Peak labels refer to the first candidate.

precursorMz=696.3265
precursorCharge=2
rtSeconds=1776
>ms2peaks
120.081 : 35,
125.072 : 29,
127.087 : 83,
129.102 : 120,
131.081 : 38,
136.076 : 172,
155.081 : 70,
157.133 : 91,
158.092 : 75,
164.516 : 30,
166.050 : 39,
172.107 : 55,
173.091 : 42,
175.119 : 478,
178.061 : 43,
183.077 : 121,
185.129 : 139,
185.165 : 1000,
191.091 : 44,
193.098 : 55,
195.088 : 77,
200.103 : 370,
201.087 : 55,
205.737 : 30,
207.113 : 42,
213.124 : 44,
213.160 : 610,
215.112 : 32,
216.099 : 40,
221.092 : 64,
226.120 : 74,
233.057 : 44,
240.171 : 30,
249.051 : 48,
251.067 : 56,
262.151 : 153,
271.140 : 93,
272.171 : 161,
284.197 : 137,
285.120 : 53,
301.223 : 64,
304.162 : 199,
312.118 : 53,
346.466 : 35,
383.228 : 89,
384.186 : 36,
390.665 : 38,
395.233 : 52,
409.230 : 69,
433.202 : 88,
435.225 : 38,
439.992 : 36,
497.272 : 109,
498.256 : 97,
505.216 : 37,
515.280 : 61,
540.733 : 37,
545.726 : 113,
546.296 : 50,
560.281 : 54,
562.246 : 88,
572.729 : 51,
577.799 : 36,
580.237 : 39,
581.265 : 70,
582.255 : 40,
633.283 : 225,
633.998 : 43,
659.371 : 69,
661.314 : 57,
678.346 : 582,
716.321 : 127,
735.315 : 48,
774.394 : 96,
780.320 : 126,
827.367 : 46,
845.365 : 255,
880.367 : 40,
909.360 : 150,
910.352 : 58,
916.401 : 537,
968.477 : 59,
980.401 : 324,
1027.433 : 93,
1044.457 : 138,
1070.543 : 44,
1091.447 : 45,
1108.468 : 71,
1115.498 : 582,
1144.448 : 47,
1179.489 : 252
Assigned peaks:
y1-NH3+	158.09
y1+	175.12
a2+	185.17
b2+	213.16
int AQA	271.14
b3+	284.20
y2+	304.16
y6++	390.67
b4-NH3+	395.23
y3+	433.20
y9-H2O++	545.73
y4+	562.25
y5+	633.28
y6-CH4SO+	716.32
y6+	780.32
y7-CH4SO+	845.37
y7+	909.36
y8-CH4SO+	916.40
y8+	980.40
y9-CH4SO+	1044.46
y10-CH4SO+	1115.50
y10+	1179.49
Top candidate: VIAQAEM[Oxidation]AEEER
Confidence: 0.99
Lower-ranked matches: n/a
Modifications: oxidation on M7; Calculated monoisotopic mass: 1390.6398 Da; Source protein: Myosin motor domain-containing protein (PTSG_02707, F2U328); Location: 700-711; Neutral mass: 1390.638 Da

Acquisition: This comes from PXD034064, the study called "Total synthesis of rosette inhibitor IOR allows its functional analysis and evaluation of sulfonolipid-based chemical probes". Proteins were cut into peptides with trypsin.